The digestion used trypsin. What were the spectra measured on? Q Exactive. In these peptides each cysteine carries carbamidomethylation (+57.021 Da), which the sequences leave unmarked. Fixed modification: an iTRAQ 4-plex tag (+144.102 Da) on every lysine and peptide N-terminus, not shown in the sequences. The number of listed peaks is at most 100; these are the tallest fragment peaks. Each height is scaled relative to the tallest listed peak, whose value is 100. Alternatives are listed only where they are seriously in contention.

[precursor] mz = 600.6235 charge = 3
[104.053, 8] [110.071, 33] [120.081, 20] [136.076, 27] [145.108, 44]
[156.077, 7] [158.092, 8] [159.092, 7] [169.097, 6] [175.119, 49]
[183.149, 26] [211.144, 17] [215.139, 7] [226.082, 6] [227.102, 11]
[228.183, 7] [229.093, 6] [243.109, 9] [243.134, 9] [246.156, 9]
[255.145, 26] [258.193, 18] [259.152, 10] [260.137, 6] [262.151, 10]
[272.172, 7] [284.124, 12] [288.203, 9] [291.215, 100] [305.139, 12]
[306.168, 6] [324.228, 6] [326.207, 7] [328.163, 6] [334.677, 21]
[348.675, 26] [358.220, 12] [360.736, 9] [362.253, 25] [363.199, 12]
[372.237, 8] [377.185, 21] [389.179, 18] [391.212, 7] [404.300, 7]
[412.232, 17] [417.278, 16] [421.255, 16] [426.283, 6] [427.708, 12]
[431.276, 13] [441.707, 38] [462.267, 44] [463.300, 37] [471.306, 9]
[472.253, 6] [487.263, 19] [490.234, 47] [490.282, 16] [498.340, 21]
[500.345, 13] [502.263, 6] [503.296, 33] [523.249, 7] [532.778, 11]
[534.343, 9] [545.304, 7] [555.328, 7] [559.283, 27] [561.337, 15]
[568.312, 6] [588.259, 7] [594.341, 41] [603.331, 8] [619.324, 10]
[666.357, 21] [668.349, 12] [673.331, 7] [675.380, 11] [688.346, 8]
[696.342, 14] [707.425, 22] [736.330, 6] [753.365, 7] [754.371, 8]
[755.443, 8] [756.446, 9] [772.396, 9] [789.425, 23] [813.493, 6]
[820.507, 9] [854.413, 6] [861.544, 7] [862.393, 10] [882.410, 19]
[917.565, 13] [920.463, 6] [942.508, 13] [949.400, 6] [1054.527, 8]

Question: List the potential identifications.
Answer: M(+15.99)VVECTMNNVVSTR
Est. probability: 99%

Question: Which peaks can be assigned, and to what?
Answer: immonium M 104.053, intact tag 145.108, y1-NH3 158.092, y1 175.119, y3 363.199, b2 391.212, b3-CH4SO 426.283, y4 462.267, b3 490.282, b4-CH4SO 555.328, y5 561.337, b4 619.324, y6 675.380, y7-NH3 772.396, y7 789.425, b6-H2O 862.393, y8 920.463